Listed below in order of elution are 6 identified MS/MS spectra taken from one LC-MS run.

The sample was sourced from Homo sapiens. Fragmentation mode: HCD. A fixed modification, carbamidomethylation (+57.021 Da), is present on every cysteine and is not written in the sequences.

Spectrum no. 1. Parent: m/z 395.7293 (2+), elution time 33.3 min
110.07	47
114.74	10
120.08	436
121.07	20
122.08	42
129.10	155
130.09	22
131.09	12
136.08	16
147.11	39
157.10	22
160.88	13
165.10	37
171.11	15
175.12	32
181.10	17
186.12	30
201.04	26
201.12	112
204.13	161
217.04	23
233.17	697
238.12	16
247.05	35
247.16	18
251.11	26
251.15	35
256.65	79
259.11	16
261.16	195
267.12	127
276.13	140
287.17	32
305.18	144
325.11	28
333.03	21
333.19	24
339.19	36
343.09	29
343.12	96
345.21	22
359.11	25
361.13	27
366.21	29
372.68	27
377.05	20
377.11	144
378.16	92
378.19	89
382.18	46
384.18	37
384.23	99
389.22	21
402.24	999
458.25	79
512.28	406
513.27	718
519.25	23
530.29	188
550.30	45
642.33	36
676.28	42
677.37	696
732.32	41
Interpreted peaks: 147.11 y(1) +K | 204.13 y(2) +G | 305.18 y(3) +T | 402.24 y(4) +P | 530.29 y(5) +Q | 677.37 y(6) +F | 339.19 y(6)^2 | 261.16 b(2) +IF | 389.22 b(3) +Q | 129.10 y(1)-18 | 130.09 y(1)-17 | 186.12 y(2)-18 | 287.17 y(3)-18 | 384.23 y(4)-18 | 512.28 y(5)-18 | 513.27 y(5)-17 | 256.65 y(5)-18^2 | 233.17 a(2) | 276.13 int(FQ) | 120.08 Imm-F
Proposed sequence: IFQPTGK (very strong, 99%)
Formula: C37H59N9O10
Mass error: +7.0 ppm
Protein's organism: Homo sapiens

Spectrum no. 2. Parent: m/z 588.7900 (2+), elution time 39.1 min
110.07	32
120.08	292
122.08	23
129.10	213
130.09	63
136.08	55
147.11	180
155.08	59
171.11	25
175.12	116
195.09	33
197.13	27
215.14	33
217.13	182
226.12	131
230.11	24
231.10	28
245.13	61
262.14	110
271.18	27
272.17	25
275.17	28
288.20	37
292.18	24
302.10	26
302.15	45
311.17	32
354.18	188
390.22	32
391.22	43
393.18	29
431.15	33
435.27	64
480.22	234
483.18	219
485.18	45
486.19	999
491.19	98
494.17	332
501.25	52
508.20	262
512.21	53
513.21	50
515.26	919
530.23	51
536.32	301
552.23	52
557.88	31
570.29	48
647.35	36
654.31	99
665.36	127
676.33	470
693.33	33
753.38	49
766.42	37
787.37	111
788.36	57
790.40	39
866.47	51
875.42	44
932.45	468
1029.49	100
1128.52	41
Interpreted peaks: 147.11 y(1) +K | 262.14 y(2) +D | 393.18 y(3) +M | 480.22 y(4) +S | 676.33 y(6) +PV | 875.42 y(8) +AQ | 932.45 y(9) +G | 1029.49 y(10) +P | 515.26 y(10)^2 | 245.13 b(2) +FP | 302.15 b(3) +G | 501.25 b(5) +AQ | 129.10 y(1)-18 | 130.09 y(1)-17 | 787.37 y(7)-17 | 217.13 a(2) | 155.08 int(PG) | 197.13 int(PV) | 226.12 int(QP) | 354.18 int(PGAQ) | 530.23 int(PVSMD) | 120.08 Imm-F
Proposed sequence: FPGAQPVSMDK (very strong, 99%)
Formula: C52H81N13O16S
Mass error: +0.8 ppm
Protein's organism: Homo sapiens

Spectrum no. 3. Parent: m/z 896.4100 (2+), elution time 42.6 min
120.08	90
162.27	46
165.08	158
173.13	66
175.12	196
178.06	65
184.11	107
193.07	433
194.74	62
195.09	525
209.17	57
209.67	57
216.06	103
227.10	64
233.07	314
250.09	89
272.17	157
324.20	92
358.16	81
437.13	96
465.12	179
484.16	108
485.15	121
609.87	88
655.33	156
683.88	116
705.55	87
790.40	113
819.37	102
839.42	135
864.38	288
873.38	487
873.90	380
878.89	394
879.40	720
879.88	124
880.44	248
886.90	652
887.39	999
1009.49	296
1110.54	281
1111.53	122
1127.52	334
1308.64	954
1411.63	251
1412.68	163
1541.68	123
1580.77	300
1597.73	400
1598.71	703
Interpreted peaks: 175.12 y(1) +R | 880.44 y(7) | 1009.49 y(8) +E | 1110.54 y(9) +T | 1308.64 y(11) +PT | 1597.73 y(13) +EC | 195.09 b(2) +HG | 484.16 b(4) +EC | 819.37 y(14)-17^2 | 887.39 parent-18^2 | 120.08 Imm-F
Proposed sequence: HGECPTTENTETFIR (strong, 90%)
Formula: C74H114N22O28S
Mass error: +9.0 ppm
Protein's organism: Homo sapiens

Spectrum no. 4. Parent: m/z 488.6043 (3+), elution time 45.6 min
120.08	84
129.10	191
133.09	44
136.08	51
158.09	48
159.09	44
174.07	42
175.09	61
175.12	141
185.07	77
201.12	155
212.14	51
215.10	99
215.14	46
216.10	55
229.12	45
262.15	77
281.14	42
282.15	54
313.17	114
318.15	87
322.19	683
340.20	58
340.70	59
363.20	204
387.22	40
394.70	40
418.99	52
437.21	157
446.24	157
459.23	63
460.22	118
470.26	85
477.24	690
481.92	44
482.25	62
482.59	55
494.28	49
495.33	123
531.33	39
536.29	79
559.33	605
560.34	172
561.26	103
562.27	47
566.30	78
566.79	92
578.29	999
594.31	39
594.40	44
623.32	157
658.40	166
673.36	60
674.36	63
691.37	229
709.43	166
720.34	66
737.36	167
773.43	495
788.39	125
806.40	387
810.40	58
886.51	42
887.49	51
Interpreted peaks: 175.12 y(1) +R | 262.15 y(2) +S | 363.20 y(3) +T | 477.24 y(4) +N | 578.29 y(5) +T | 691.37 y(6) +L | 806.40 y(7) +D | 446.24 b(4) | 559.33 b(5) +L | 658.40 b(6) +V | 773.43 b(7) +D | 387.22 b(7)^2 | 886.51 b(8) +L | 494.28 b(9)^2 +T | 158.09 y(1)-17 | 459.23 y(4)-18 | 460.22 y(4)-17 | 561.26 y(5)-17 | 281.14 y(5)-17^2 | 673.36 y(6)-18 | 788.39 y(7)-18 | 394.70 y(7)-18^2 | 212.14 b(2)-64 | 495.33 b(5)-64 | 594.40 b(6)-64 | 709.43 b(7)-64 | 531.33 a(5) | 482.59 parent-18^3 | 201.12 int(DL-28) | 215.10 int(VD) | 215.14 int(LT) | 216.10 int(TN) | 229.12 int(DL) | 318.15 int(M(+15.99)GL)
Proposed sequence: KM(+15.99)GLLVDLTNTSR (very strong, 99%)
Formula: C61H110N18O21S
Mass error: +6.6 ppm
Protein's organism: Homo sapiens

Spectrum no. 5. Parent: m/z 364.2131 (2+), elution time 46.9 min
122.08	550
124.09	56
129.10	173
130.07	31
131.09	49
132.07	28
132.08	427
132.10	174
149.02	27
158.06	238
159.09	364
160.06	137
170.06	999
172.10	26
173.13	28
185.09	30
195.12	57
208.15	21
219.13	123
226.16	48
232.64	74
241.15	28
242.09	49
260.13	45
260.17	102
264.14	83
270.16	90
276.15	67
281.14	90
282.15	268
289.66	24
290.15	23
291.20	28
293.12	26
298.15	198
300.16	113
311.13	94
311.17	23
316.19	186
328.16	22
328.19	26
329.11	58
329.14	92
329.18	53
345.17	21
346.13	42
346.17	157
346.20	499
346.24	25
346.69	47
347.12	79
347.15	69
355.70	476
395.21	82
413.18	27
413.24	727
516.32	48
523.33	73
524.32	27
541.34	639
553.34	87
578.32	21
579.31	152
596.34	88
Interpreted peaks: 132.10 y(1) +L | 219.13 y(2) +S | 316.19 y(3) +P | 413.24 y(4) +P | 541.34 y(5) +K | 523.33 y(5)-18 | 298.15 b(2)-17 | 289.66 b(5)-18^2 | 290.15 b(5)-17^2 | 355.70 parent-17^2 | 264.14 int(PPS-18) | 282.15 int(PPS) | 159.09 Imm-W
Proposed sequence: WKPPSL (very strong, 98%)
Formula: C36H54N8O8
Mass error: +7.1 ppm
Protein's organism: Homo sapiens

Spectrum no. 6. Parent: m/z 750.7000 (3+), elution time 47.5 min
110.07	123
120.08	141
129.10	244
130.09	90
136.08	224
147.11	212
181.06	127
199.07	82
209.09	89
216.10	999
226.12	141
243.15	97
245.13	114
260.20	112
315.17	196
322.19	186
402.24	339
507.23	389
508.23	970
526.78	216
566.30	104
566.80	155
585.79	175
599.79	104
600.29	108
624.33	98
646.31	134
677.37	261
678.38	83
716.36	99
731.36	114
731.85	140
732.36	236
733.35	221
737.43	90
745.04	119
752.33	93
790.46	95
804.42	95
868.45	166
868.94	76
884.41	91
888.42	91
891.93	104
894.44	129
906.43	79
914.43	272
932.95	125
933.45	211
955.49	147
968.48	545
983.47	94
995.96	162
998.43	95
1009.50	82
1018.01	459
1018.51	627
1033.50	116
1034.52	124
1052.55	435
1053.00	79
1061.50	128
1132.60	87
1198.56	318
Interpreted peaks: 147.11 y(1) +K | 260.20 y(2) +L | 624.33 y(5) +SNY | 737.43 y(6) +L | 868.45 y(7) +M | 955.49 y(8) +S | 1052.55 y(9) +P | 526.78 y(9)^2 | 932.95 y(15)^2 | 968.48 y(16)^2 +A | 1018.01 y(17)^2 +V | 216.10 b(2) +SQ | 315.17 b(3) +V | 914.43 b(8) | 1061.50 b(9) +F | 1198.56 b(10) +H | 599.79 b(10)^2 | 995.96 b(17)^2 | 129.10 y(1)-18 | 130.09 y(1)-17 | 1009.50 y(17)-17^2 | 199.07 b(2)-17 | 745.04 parent-17^3 | 110.07 Imm-H | 120.08 Imm-F | 136.08 Imm-Y | 600.29 b(10)^2 isotope | 933.45 y(15)^2 isotope | 1018.51 y(17)^2 isotope
Proposed sequence: SQVAEENRFHPSMLSNYLK (strong, 90%)
Formula: C98H152N28O31S
Mass error: -5.2 ppm
Protein's organism: Homo sapiens